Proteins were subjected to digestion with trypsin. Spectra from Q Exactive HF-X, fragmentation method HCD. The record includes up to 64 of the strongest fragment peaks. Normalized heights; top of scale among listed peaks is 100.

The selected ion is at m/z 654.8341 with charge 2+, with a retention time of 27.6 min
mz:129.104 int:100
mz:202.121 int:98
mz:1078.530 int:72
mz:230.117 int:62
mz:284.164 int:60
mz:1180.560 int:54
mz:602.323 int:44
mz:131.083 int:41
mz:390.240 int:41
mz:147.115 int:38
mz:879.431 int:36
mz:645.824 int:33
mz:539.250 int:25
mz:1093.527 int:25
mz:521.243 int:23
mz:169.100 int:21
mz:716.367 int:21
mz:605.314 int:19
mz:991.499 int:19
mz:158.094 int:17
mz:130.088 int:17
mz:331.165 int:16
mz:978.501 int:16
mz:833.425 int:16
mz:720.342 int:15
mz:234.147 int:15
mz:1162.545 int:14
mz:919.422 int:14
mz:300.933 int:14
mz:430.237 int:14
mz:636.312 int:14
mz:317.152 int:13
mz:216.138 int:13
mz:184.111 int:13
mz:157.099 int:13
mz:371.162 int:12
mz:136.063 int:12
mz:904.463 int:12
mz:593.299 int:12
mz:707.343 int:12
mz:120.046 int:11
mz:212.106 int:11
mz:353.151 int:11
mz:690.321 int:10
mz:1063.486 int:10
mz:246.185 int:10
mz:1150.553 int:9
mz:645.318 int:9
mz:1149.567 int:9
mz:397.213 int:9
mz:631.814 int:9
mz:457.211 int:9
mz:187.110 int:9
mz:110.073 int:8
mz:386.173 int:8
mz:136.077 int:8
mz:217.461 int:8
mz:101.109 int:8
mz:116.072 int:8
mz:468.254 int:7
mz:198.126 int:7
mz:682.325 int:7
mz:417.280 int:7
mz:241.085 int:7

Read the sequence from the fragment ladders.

The uncharged mass of the precursor at m/z 654.8341 (2+) is 1307.654 Da.

y ladder from the C-terminus, baseline water + proton = 19.018:
y1 147.115: +128.097 = K
y2 246.185: +99.070 = V
y4 390.240: +144.055 = a gap, perhaps G + S
y6 602.323: +212.083 = a gap, perhaps D + P
y7 716.367: +114.044 = N
y8 879.431: +163.064 = Y
y9 978.501: +99.070 = V
y10 1093.527: +115.026 = D
y11 1180.560: +87.033 = S
Delta (MH+ - last y): 128.10 = K

b series from the N-terminal end, starting value H+ (1.007):
b2 216.138: +215.131 = a gap, perhaps K + S
b3 331.165: +115.027 = D
b4 430.237: +99.072 = V
b5 593.299: +163.062 = Y
b6 707.343: +114.044 = N
b8 919.422: +212.079 = a gap, perhaps D + P
b10 1063.486: +144.064 = a gap, perhaps G + S
b11 1162.545: +99.059 = V
Interval from the last b ion to the full peptide (MH+ less H2O): 128.11 = K

Putting the steps together: KSDVYN[212.079][144.064]VK. This is not a full sequence.

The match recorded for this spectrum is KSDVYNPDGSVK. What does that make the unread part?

The gap of 212.079 is PD, calculated 212.080.
The gap of 144.064 is GS, calculated 144.053.
Calculated mass 1307.636 Da; observed 1307.654 Da.

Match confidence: confident
Assignments: y1-H2O = 129.104; y11 = 1180.560; y6 = 602.323; y4 = 390.240; y1 = 147.115; y8 = 879.431; precursor-H2O++ = 645.824; y10 = 1093.527; y7 = 716.367; y1-NH3 = 130.088; b3 = 331.165; y9 = 978.501; b11 = 1162.545; b8 = 919.422; b4 = 430.237; b2 = 216.138; b5 = 593.299; b6 = 707.343; b6-NH3 = 690.321; b10 = 1063.486; y2 = 246.185; imm. Y = 136.077; a1 = 101.109; b2-H2O = 198.126